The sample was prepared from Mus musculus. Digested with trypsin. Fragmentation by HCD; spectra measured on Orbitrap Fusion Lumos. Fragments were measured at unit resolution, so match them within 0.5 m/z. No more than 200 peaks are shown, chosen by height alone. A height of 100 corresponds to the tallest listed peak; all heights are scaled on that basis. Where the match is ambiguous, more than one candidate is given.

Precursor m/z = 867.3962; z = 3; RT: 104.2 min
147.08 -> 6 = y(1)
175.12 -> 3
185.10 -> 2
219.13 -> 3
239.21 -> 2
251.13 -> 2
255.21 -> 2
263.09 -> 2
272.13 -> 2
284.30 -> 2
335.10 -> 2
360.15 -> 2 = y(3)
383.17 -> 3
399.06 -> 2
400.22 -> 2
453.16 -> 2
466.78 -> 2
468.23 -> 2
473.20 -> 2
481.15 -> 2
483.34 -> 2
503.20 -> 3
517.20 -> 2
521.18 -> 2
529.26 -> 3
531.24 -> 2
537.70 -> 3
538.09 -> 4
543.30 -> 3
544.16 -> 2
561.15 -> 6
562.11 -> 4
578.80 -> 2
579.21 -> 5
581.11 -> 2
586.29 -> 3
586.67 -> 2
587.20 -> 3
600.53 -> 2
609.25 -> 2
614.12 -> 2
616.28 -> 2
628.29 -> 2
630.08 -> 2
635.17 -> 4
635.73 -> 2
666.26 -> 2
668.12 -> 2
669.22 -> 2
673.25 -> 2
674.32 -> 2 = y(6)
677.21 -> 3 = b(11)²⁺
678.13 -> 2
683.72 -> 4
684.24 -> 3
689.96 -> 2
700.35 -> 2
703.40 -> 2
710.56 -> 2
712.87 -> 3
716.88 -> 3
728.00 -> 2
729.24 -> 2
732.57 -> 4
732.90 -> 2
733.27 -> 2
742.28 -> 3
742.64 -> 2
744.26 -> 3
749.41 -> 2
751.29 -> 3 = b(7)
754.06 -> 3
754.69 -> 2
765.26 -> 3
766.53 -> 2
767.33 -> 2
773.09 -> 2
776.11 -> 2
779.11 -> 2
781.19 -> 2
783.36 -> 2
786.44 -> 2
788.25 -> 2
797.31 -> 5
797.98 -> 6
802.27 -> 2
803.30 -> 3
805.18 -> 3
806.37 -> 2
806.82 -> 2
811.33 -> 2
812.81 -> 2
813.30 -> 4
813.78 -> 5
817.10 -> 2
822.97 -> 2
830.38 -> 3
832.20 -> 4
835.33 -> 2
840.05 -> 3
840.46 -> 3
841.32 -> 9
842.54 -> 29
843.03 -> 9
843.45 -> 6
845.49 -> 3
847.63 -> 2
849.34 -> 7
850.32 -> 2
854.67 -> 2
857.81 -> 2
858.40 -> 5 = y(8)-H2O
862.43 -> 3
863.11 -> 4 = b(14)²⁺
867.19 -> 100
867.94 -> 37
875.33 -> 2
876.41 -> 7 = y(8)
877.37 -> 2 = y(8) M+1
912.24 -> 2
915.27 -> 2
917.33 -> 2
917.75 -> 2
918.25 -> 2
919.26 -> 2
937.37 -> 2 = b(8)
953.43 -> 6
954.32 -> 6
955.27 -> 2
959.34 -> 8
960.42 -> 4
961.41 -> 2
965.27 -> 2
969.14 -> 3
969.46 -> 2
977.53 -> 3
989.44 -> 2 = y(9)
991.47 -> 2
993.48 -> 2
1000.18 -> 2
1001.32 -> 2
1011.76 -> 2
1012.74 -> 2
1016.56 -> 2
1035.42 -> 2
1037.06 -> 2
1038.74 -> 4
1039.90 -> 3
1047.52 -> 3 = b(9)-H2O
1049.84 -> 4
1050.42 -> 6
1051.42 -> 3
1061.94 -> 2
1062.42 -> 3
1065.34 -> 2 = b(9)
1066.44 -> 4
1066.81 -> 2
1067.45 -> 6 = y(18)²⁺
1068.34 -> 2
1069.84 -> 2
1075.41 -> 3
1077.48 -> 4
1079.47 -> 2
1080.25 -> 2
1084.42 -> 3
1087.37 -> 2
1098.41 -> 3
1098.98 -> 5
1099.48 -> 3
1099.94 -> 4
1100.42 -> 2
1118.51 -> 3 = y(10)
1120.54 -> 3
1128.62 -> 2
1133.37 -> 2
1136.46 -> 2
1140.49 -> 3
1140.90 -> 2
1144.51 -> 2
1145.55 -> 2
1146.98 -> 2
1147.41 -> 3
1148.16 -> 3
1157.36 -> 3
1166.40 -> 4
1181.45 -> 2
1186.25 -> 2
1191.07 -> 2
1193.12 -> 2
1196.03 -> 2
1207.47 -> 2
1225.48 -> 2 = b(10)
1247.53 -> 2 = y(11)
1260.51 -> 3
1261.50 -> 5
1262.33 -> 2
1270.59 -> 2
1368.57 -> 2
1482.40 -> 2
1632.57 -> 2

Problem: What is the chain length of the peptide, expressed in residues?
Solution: It contains 22 residues.

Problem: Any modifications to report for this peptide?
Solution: Yes. The peptide carries the following: carbamidomethylation on C10.

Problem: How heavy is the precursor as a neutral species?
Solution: That works out to 2599.167 Da: (m/z − 1.00728) × 3.

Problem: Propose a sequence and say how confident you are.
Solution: DVDHLGNWQC[+57.0215]QEEISDTNVNVK
Match probability: 0.99

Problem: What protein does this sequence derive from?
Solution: Ubiquitin carboxyl-terminal hydrolase 40 (Usp40, Q8BWR4), residues 312 to 333.

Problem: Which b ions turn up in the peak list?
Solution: b7, b8, b9, b10, b11 and b14.

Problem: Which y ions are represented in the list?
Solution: y1, y3, y6, y8, y9, y10, y11 and y18.